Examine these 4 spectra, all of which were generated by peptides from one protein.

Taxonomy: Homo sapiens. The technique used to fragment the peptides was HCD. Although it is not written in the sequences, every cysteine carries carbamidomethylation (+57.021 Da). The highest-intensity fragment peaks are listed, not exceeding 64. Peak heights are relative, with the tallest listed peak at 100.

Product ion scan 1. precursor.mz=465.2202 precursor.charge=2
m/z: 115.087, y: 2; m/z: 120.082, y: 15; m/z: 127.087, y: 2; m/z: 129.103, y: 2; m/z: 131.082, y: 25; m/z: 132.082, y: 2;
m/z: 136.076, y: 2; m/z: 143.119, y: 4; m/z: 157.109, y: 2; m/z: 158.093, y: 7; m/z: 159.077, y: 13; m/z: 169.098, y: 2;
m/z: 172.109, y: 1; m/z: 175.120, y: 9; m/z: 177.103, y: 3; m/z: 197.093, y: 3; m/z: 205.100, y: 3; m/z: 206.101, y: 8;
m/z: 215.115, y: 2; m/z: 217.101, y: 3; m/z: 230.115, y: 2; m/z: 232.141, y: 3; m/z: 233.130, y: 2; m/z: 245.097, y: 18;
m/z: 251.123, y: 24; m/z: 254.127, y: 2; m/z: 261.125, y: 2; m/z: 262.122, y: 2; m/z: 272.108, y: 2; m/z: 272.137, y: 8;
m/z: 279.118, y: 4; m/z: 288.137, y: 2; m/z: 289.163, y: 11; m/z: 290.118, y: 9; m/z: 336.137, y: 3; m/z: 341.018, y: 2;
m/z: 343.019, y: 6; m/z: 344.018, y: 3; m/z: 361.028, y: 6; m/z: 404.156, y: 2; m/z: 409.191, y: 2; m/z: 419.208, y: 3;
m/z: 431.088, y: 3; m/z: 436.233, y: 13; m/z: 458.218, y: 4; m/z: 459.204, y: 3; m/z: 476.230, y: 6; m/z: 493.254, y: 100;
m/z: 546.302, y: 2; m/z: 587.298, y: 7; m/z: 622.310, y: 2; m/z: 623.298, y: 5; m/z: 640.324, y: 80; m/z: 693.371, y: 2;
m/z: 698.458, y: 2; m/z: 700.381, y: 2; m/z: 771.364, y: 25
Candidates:
  SAMFGFGGR (prob. 0.99)
Fragment ions:
m/z: 115.087, y: 2, ann: ?; m/z: 120.082, y: 15, ann: imm F; m/z: 127.087, y: 2, ann: ?; m/z: 129.103, y: 2, ann: ?; m/z: 131.082, y: 25, ann: a2; m/z: 132.082, y: 2, ann: ?;
m/z: 136.076, y: 2, ann: ?; m/z: 143.119, y: 4, ann: ?; m/z: 157.109, y: 2, ann: y1-H2O; m/z: 158.093, y: 7, ann: y1-NH3; m/z: 159.077, y: 13, ann: b2; m/z: 169.098, y: 2, ann: ?;
m/z: 172.109, y: 1, ann: ?; m/z: 175.120, y: 9, ann: y1; m/z: 177.103, y: 3, ann: internal FG-CO; m/z: 197.093, y: 3, ann: ?; m/z: 205.100, y: 3, ann: internal FG; m/z: 206.101, y: 8, ann: ?;
m/z: 215.115, y: 2, ann: y2-NH3; m/z: 217.101, y: 3, ann: ?; m/z: 230.115, y: 2, ann: ?; m/z: 232.141, y: 3, ann: y2; m/z: 233.130, y: 2, ann: ?; m/z: 245.097, y: 18, ann: ?;
m/z: 251.123, y: 24, ann: internal MF-CO; m/z: 254.127, y: 2, ann: ?; m/z: 261.125, y: 2, ann: ?; m/z: 262.122, y: 2, ann: a3; m/z: 272.108, y: 2, ann: b3-H2O; m/z: 272.137, y: 8, ann: y3-NH3;
m/z: 279.118, y: 4, ann: internal MF; m/z: 288.137, y: 2, ann: ?; m/z: 289.163, y: 11, ann: y3; m/z: 290.118, y: 9, ann: b3; m/z: 336.137, y: 3, ann: internal MFG; m/z: 341.018, y: 2, ann: ?;
m/z: 343.019, y: 6, ann: ?; m/z: 344.018, y: 3, ann: ?; m/z: 361.028, y: 6, ann: ?; m/z: 404.156, y: 2, ann: ?; m/z: 409.191, y: 2, ann: internal FGFG; m/z: 419.208, y: 3, ann: y4-NH3;
m/z: 431.088, y: 3, ann: ?; m/z: 436.233, y: 13, ann: y4; m/z: 458.218, y: 4, ann: ?; m/z: 459.204, y: 3, ann: ?; m/z: 476.230, y: 6, ann: y5-NH3; m/z: 493.254, y: 100, ann: y5;
m/z: 546.302, y: 2, ann: ?; m/z: 587.298, y: 7, ann: ?; m/z: 622.310, y: 2, ann: ?; m/z: 623.298, y: 5, ann: y6-NH3; m/z: 640.324, y: 80, ann: y6; m/z: 693.371, y: 2, ann: ?;
m/z: 698.458, y: 2, ann: ?; m/z: 700.381, y: 2, ann: ?; m/z: 771.364, y: 25, ann: y7

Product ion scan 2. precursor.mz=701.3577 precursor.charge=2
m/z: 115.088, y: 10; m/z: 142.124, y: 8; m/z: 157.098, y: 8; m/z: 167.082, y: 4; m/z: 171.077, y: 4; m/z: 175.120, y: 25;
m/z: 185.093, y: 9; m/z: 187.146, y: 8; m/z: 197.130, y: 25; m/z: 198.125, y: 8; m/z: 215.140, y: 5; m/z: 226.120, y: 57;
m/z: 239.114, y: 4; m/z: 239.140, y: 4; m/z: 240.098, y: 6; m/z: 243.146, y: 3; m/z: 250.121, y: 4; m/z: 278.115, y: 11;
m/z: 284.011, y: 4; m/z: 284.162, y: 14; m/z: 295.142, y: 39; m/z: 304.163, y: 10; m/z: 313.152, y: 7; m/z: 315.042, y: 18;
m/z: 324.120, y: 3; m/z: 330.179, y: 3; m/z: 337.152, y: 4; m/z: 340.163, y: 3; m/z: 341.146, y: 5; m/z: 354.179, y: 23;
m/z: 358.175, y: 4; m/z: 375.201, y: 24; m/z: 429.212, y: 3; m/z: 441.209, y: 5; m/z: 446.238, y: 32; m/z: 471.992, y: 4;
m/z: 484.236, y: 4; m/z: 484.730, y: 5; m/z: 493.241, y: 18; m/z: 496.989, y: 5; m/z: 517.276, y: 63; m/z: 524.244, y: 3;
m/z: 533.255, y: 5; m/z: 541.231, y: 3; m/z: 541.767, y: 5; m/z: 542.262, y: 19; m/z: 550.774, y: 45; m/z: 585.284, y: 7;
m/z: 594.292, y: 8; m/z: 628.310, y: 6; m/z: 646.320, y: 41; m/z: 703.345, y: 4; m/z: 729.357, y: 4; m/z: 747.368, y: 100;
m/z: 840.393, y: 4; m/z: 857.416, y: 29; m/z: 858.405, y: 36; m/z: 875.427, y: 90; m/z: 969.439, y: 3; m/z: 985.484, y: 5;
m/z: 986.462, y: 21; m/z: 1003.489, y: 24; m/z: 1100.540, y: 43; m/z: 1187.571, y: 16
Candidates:
  LTSPQQTEAAAER (prob. 0.99)
Fragment ions:
m/z: 115.088, y: 10, ann: ?; m/z: 142.124, y: 8, ann: ?; m/z: 157.098, y: 8, ann: internal SP-CO; m/z: 167.082, y: 4, ann: internal SP-H2O; m/z: 171.077, y: 4, ann: ?; m/z: 175.120, y: 25, ann: y1;
m/z: 185.093, y: 9, ann: internal SP; m/z: 187.146, y: 8, ann: a2; m/z: 197.130, y: 25, ann: b2-H2O; m/z: 198.125, y: 8, ann: internal PQ-CO; m/z: 215.140, y: 5, ann: b2; m/z: 226.120, y: 57, ann: internal PQ;
m/z: 239.114, y: 4, ann: ?; m/z: 239.140, y: 4, ann: ?; m/z: 240.098, y: 6, ann: ?; m/z: 243.146, y: 3, ann: ?; m/z: 250.121, y: 4, ann: ?; m/z: 278.115, y: 11, ann: ?;
m/z: 284.011, y: 4, ann: ?; m/z: 284.162, y: 14, ann: b3-H2O; m/z: 295.142, y: 39, ann: internal SPQ-H2O; m/z: 304.163, y: 10, ann: y2; m/z: 313.152, y: 7, ann: internal SPQ; m/z: 315.042, y: 18, ann: ?;
m/z: 324.120, y: 3, ann: ?; m/z: 330.179, y: 3, ann: ?; m/z: 337.152, y: 4, ann: ?; m/z: 340.163, y: 3, ann: ?; m/z: 341.146, y: 5, ann: ?; m/z: 354.179, y: 23, ann: internal PQQ;
m/z: 358.175, y: 4, ann: y3-NH3; m/z: 375.201, y: 24, ann: y3; m/z: 429.212, y: 3, ann: y4-NH3; m/z: 441.209, y: 5, ann: internal SPQQ; m/z: 446.238, y: 32, ann: y4; m/z: 471.992, y: 4, ann: ?;
m/z: 484.236, y: 4, ann: ?; m/z: 484.730, y: 5, ann: ?; m/z: 493.241, y: 18, ann: y9-H2O++; m/z: 496.989, y: 5, ann: ?; m/z: 517.276, y: 63, ann: y5; m/z: 524.244, y: 3, ann: ?;
m/z: 533.255, y: 5, ann: ?; m/z: 541.231, y: 3, ann: ?; m/z: 541.767, y: 5, ann: y10-H2O++; m/z: 542.262, y: 19, ann: y10-NH3++; m/z: 550.774, y: 45, ann: y10++; m/z: 585.284, y: 7, ann: y11-H2O++;
m/z: 594.292, y: 8, ann: y11++; m/z: 628.310, y: 6, ann: y6-H2O; m/z: 646.320, y: 41, ann: y6; m/z: 703.345, y: 4, ann: ?; m/z: 729.357, y: 4, ann: y7-H2O; m/z: 747.368, y: 100, ann: y7;
m/z: 840.393, y: 4, ann: ?; m/z: 857.416, y: 29, ann: y8-H2O; m/z: 858.405, y: 36, ann: y8-NH3; m/z: 875.427, y: 90, ann: y8; m/z: 969.439, y: 3, ann: ?; m/z: 985.484, y: 5, ann: y9-H2O;
m/z: 986.462, y: 21, ann: y9-NH3; m/z: 1003.489, y: 24, ann: y9; m/z: 1100.540, y: 43, ann: y10; m/z: 1187.571, y: 16, ann: y11

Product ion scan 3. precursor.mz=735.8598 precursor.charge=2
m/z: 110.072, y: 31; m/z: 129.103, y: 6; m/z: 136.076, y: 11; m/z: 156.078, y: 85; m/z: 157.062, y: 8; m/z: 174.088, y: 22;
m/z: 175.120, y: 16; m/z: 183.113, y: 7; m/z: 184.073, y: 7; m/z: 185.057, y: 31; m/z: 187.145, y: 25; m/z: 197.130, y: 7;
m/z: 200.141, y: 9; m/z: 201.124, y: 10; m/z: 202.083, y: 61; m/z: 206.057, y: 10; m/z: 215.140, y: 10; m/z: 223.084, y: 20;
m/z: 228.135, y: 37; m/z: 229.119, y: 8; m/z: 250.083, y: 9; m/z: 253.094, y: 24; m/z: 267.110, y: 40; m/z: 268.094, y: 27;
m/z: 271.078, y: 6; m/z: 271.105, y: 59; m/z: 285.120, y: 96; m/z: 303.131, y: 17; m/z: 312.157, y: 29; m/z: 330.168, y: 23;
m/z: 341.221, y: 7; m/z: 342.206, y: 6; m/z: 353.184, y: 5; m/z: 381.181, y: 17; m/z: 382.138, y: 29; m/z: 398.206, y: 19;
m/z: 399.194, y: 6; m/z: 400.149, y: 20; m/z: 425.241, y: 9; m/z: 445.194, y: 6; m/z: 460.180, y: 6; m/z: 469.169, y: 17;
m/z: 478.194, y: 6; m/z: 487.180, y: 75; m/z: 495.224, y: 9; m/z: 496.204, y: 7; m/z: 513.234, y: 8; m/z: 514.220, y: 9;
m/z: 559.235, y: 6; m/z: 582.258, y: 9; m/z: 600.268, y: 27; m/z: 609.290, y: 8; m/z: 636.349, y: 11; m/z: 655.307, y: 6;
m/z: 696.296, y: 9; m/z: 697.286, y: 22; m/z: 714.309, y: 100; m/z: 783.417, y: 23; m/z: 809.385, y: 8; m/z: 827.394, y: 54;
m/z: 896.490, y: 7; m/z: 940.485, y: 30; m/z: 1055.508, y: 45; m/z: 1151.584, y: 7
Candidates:
  NSTLDLINLSEDH (prob. 0.99)
Fragment ions:
m/z: 110.072, y: 31, ann: imm H; m/z: 129.103, y: 6, ann: ?; m/z: 136.076, y: 11, ann: ?; m/z: 156.078, y: 85, ann: y1; m/z: 157.062, y: 8, ann: ?; m/z: 174.088, y: 22, ann: a2;
m/z: 175.120, y: 16, ann: ?; m/z: 183.113, y: 7, ann: internal LS-H2O; m/z: 184.073, y: 7, ann: b2-H2O; m/z: 185.057, y: 31, ann: b2-NH3; m/z: 187.145, y: 25, ann: internal TL-CO; m/z: 197.130, y: 7, ann: internal TL-H2O;
m/z: 200.141, y: 9, ann: internal IN-CO; m/z: 201.124, y: 10, ann: internal LS; m/z: 202.083, y: 61, ann: b2; m/z: 206.057, y: 10, ann: ?; m/z: 215.140, y: 10, ann: internal TL; m/z: 223.084, y: 20, ann: ?;
m/z: 228.135, y: 37, ann: internal IN; m/z: 229.119, y: 8, ann: internal LD; m/z: 250.083, y: 9, ann: ?; m/z: 253.094, y: 24, ann: y2-H2O; m/z: 267.110, y: 40, ann: ?; m/z: 268.094, y: 27, ann: ?;
m/z: 271.078, y: 6, ann: ?; m/z: 271.105, y: 59, ann: y2; m/z: 285.120, y: 96, ann: b3-H2O; m/z: 303.131, y: 17, ann: b3; m/z: 312.157, y: 29, ann: internal TLD-H2O; m/z: 330.168, y: 23, ann: internal TLD;
m/z: 341.221, y: 7, ann: internal LIN; m/z: 342.206, y: 6, ann: internal LDL; m/z: 353.184, y: 5, ann: ?; m/z: 381.181, y: 17, ann: ?; m/z: 382.138, y: 29, ann: y3-H2O; m/z: 398.206, y: 19, ann: b4-H2O;
m/z: 399.194, y: 6, ann: b4-NH3; m/z: 400.149, y: 20, ann: y3; m/z: 425.241, y: 9, ann: ?; m/z: 445.194, y: 6, ann: internal LSED; m/z: 460.180, y: 6, ann: ?; m/z: 469.169, y: 17, ann: y4-H2O;
m/z: 478.194, y: 6, ann: ?; m/z: 487.180, y: 75, ann: y4; m/z: 495.224, y: 9, ann: ?; m/z: 496.204, y: 7, ann: ?; m/z: 513.234, y: 8, ann: b5-H2O; m/z: 514.220, y: 9, ann: b5-NH3;
m/z: 559.235, y: 6, ann: ?; m/z: 582.258, y: 9, ann: y5-H2O; m/z: 600.268, y: 27, ann: y5; m/z: 609.290, y: 8, ann: ?; m/z: 636.349, y: 11, ann: ?; m/z: 655.307, y: 6, ann: ?;
m/z: 696.296, y: 9, ann: y6-H2O; m/z: 697.286, y: 22, ann: y6-NH3; m/z: 714.309, y: 100, ann: y6; m/z: 783.417, y: 23, ann: ?; m/z: 809.385, y: 8, ann: y7-H2O; m/z: 827.394, y: 54, ann: y7;
m/z: 896.490, y: 7, ann: ?; m/z: 940.485, y: 30, ann: y8; m/z: 1055.508, y: 45, ann: y9; m/z: 1151.584, y: 7, ann: ?

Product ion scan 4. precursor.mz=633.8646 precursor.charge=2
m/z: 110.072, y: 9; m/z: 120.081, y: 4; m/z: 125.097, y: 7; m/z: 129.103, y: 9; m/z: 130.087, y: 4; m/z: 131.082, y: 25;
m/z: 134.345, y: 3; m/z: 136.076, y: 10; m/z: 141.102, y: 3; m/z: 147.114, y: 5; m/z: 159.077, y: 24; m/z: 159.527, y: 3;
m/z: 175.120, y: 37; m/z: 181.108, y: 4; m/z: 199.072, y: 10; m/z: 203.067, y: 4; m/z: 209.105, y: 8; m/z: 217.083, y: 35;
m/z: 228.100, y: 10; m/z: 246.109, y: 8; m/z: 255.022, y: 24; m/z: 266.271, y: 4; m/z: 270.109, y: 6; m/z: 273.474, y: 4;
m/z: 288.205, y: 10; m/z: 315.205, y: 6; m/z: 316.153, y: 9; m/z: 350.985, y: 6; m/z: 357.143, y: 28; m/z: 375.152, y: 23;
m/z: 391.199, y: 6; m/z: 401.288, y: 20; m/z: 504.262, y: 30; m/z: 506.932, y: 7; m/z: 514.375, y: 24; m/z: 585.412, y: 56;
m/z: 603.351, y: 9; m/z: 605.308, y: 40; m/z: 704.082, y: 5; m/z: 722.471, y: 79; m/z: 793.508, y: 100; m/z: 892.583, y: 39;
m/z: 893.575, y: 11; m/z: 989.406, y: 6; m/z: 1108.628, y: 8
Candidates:
  SASEVAHALLLR (prob. 0.99)
Fragment ions:
m/z: 110.072, y: 9, ann: imm H; m/z: 120.081, y: 4, ann: ?; m/z: 125.097, y: 7, ann: ?; m/z: 129.103, y: 9, ann: ?; m/z: 130.087, y: 4, ann: ?; m/z: 131.082, y: 25, ann: a2;
m/z: 134.345, y: 3, ann: ?; m/z: 136.076, y: 10, ann: ?; m/z: 141.102, y: 3, ann: ?; m/z: 147.114, y: 5, ann: ?; m/z: 159.077, y: 24, ann: b2; m/z: 159.527, y: 3, ann: ?;
m/z: 175.120, y: 37, ann: y1; m/z: 181.108, y: 4, ann: internal AH-CO; m/z: 199.072, y: 10, ann: internal SE-H2O; m/z: 203.067, y: 4, ann: ?; m/z: 209.105, y: 8, ann: internal AH; m/z: 217.083, y: 35, ann: internal SE;
m/z: 228.100, y: 10, ann: b3-H2O; m/z: 246.109, y: 8, ann: b3; m/z: 255.022, y: 24, ann: ?; m/z: 266.271, y: 4, ann: ?; m/z: 270.109, y: 6, ann: ?; m/z: 273.474, y: 4, ann: ?;
m/z: 288.205, y: 10, ann: y2; m/z: 315.205, y: 6, ann: ?; m/z: 316.153, y: 9, ann: internal SEV; m/z: 350.985, y: 6, ann: ?; m/z: 357.143, y: 28, ann: b4-H2O; m/z: 375.152, y: 23, ann: b4;
m/z: 391.199, y: 6, ann: ?; m/z: 401.288, y: 20, ann: y3; m/z: 504.262, y: 30, ann: ?; m/z: 506.932, y: 7, ann: ?; m/z: 514.375, y: 24, ann: y4; m/z: 585.412, y: 56, ann: y5;
m/z: 603.351, y: 9, ann: ?; m/z: 605.308, y: 40, ann: ?; m/z: 704.082, y: 5, ann: ?; m/z: 722.471, y: 79, ann: y6; m/z: 793.508, y: 100, ann: y7; m/z: 892.583, y: 39, ann: y8;
m/z: 893.575, y: 11, ann: ?; m/z: 989.406, y: 6, ann: ?; m/z: 1108.628, y: 8, ann: ?

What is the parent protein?
Ceramide kinase-like protein (CERKL, Q49MI3).

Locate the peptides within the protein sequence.
LTSPQQTEAAAER (33-45), NSTLDLINLSEDH (135-147), SASEVAHALLLR (261-272), SAMFGFGGR (347-355).

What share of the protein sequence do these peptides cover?
The protein has 558 residues and they cover 47 of them (8%).